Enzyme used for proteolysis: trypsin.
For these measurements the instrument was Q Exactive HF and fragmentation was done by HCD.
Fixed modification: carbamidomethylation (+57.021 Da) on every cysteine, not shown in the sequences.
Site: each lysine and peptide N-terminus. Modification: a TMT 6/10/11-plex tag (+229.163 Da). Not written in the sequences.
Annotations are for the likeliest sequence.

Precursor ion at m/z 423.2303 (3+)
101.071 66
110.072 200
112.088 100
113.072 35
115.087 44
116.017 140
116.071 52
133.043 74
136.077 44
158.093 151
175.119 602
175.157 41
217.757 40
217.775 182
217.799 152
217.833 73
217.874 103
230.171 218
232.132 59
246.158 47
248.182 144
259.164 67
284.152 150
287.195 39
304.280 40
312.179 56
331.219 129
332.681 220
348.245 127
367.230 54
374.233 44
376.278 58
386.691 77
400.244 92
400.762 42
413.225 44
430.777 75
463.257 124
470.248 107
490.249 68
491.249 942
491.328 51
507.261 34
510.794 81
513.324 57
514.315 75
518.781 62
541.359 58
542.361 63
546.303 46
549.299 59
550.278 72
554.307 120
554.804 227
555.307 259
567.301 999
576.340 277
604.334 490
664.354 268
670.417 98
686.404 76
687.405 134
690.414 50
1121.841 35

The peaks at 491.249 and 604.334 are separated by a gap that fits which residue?
A gap of 113.085 fits leucine or isoleucine (L/I), residue mass 113.084.

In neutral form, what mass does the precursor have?
Applying (m/z − 1.00728) × 3 yields 1266.669 Da.

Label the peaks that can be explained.
110.07 H immonium, 112.09 R-NH3 immonium, 133.04 C(cam) immonium, 158.09 y1-NH3, 175.12 y1, 230.17 intact tag, 284.15 y5++, 312.18 y2, 331.22 b1, 332.68 y6++, 413.23 y3, 463.26 a2, 470.25 y4, 491.25 b2, 550.28 y5-NH3, 567.30 y5, 576.34 a3, 604.33 b3, 664.35 y6

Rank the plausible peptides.
TCLPPGTHR
Estimated probability: 99%

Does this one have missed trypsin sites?
Zero missed sites.